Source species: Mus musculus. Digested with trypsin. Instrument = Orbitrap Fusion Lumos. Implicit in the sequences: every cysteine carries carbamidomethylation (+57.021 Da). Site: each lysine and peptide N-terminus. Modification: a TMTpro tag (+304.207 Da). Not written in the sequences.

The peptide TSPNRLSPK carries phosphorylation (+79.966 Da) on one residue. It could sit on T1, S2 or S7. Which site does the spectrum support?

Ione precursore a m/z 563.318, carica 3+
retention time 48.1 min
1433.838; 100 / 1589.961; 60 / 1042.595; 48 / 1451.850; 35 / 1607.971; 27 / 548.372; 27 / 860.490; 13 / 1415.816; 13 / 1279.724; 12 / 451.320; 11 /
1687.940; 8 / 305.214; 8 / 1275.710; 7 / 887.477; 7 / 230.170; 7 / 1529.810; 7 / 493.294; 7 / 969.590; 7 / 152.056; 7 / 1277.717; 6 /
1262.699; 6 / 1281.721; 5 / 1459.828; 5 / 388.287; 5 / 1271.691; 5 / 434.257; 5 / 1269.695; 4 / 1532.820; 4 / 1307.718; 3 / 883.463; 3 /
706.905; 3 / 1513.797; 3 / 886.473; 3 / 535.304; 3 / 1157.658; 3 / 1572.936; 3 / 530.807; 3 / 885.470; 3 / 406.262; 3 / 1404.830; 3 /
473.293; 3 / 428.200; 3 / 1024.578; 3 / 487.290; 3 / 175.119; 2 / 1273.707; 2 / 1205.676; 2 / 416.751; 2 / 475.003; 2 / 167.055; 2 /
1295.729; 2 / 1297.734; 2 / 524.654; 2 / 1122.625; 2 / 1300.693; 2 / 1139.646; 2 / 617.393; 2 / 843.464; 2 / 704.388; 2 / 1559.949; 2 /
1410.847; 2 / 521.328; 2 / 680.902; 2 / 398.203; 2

The site is S7: TSPNRLS[+79.9663]PK. ion(s): b6 2+ at 487.290, b2 at 493.294 and b5 at 860.490 | fits: S7 | does not fit: S2. The observation of b1 at 406.262, b2 at 493.294 and b5 at 860.490 is consistent with S7 and inconsistent with T1.

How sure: 99%
Ions assigned:
intact tag	305.214
b1	406.262
y1	451.320
b6 2+	487.290
b2	493.294
y2	548.372
y3-H3PO4	617.393
b4	704.388
b5-NH3	843.464
b5	860.490
b7-H3PO4	1042.595
b8-H3PO4	1139.646
precursor	1687.940